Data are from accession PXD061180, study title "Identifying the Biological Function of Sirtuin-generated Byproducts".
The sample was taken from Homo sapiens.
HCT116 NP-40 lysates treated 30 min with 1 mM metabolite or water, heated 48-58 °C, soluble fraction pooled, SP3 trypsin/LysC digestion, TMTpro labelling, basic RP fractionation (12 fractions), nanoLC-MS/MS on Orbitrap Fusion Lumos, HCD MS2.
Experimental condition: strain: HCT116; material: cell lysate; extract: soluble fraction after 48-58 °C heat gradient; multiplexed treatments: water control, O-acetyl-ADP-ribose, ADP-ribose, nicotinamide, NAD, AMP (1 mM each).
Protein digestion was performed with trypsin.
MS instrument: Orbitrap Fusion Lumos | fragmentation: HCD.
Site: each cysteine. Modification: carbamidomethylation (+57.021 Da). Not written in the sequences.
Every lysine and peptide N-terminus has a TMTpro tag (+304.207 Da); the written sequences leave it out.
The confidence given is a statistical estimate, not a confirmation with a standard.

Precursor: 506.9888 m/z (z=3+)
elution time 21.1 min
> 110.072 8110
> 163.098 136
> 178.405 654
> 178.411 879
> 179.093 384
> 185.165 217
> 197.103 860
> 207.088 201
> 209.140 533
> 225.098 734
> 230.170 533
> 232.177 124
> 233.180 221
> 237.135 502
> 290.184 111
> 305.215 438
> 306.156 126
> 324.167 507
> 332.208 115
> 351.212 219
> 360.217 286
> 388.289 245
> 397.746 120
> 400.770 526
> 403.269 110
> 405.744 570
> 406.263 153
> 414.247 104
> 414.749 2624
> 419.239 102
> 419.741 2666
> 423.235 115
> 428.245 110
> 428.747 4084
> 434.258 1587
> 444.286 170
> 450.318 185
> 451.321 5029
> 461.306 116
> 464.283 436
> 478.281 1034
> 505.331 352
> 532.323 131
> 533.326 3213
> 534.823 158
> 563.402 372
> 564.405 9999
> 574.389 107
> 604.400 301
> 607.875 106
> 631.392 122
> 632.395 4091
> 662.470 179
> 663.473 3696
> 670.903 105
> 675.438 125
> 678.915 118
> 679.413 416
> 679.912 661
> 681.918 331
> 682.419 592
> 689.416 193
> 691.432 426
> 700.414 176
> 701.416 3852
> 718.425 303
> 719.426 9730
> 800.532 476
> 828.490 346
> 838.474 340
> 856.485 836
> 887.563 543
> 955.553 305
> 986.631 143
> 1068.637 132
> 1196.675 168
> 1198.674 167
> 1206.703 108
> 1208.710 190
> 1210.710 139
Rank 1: EVVSHVIK (99%)
Chemical formula: C57[13C]14H121N13[15N]4O18 | Monoisotopic mass: 1517.9427 Da | Explained intensity: 83% | Backbone bonds with an ion: 7 of 7 | Measured neutral mass: 1517.945 Da | Order not shown by the fragments: none
Marked peaks: 110.07 is immonium H, 197.10 is internal SH-CO, 207.09 is internal SH-H2O, 209.14 is internal HV-CO, 225.10 is internal SH, 237.14 is internal HV, 305.22 is cleaved tag, 306.16 is internal VSH-H2O, 324.17 is internal VSH, 400.77 is y4++, 406.26 is a1, 419.74 is b5-H2O++, 423.24 is internal VVSH, 428.75 is b5++, 434.26 is b1, 444.29 is y5++, 451.32 is y1, 478.28 is b6++, 505.33 is a2, 533.33 is b2, 534.82 is b7++, 564.41 is y2, 604.40 is a3, 632.40 is b3, 663.47 is y3, 691.43 is a4, 701.42 is b4-H2O, 719.43 is b4, 800.53 is y4, 828.49 is a5, 838.47 is b5-H2O, 856.49 is b5, 887.56 is y5, 955.55 is b6, 986.63 is y6, 1068.64 is b7